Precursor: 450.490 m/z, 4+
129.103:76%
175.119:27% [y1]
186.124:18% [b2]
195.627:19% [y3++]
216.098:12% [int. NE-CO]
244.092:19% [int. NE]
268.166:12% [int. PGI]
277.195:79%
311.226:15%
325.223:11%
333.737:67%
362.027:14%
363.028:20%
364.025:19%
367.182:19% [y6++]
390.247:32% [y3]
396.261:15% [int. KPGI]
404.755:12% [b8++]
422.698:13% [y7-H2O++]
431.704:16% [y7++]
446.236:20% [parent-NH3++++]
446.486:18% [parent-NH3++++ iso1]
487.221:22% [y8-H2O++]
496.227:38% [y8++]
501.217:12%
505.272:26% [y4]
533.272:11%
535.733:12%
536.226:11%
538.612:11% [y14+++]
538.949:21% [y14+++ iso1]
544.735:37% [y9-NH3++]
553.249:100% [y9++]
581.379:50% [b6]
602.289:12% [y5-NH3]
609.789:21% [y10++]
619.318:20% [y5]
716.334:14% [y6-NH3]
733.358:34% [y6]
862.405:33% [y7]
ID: GKKPGIINEENNDSKR - high
Mods: none
Chemical formula: C74H127N25O27
Theoretical neutral mass: 1797.9333 Da
Backbone bonds with an ion: 10 of 15
From protein: Leucine-rich repeat-containing protein 49 (LRRC49, Q8IUZ0)
Protein positions: 580-595
Neutral mass: 1797.931 Da

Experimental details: Taxon: Homo sapiens. Digested with trypsin. Fragmentation was done with HCD.